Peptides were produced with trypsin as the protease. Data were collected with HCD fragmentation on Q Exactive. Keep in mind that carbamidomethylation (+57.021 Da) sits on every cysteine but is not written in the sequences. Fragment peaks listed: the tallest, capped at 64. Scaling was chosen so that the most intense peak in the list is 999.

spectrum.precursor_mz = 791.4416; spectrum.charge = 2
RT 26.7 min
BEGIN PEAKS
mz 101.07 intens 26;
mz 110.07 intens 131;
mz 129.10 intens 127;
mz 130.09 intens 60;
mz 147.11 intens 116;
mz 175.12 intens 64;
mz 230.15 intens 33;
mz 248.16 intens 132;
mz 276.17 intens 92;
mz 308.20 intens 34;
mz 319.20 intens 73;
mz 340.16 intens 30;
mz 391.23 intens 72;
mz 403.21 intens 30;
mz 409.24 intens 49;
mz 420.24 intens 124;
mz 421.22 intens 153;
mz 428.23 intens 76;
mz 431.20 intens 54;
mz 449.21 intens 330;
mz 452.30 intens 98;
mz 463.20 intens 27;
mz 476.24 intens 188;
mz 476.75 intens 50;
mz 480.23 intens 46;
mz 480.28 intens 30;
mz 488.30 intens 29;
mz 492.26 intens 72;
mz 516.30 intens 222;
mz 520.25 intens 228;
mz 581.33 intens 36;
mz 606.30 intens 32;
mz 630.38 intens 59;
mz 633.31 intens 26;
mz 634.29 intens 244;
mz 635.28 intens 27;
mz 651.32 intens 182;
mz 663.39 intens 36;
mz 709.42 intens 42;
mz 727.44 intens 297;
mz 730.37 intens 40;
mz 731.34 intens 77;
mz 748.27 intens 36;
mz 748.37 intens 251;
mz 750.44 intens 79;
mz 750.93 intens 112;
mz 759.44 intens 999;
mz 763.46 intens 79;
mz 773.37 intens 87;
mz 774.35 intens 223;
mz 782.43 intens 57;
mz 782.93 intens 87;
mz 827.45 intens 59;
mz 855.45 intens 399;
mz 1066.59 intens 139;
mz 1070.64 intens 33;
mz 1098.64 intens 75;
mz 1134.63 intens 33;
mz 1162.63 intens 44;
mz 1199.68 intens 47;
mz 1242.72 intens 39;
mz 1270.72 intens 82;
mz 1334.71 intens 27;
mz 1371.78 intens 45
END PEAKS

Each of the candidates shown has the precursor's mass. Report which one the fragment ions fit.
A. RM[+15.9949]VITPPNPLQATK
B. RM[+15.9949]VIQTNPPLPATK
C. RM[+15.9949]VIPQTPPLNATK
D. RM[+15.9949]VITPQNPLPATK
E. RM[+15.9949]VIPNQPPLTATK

Choose E, RM[+15.9949]VIPNQPPLTATK. Ion matches (b and y): 7 for A, 7 for B, 7 for C, 7 for D and 14 for E.

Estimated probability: 99%
Interpreted peaks:
y1 147.11
y2 248.16
y3 319.20
y4 420.24
y6 630.38
y7 727.44
y10 1066.59
b3 403.21
b4 516.30
b7 855.45
b7^2 428.23
b8^2 476.75
b10 1162.63
b12 1334.71
y1-H2O 129.10
y1-NH3 130.09
y2-H2O 230.15
y7-H2O 709.42
y11-H2O^2 581.33
b4-CH4SO 452.30
b6-CH4SO 663.39
b10-CH4SO 1098.64
b11-CH4SO 1199.68
b12-CH4SO 1270.72
a4 488.30
a7 827.45
precursor-CH4SO^2 759.44
precursor-H2O^2 782.43
precursor-NH3^2 782.93
int(PPL) 308.20
int(PNQ) 340.16
int(PPLT) 409.24
int(PPLTA) 480.28
imm. Q 101.07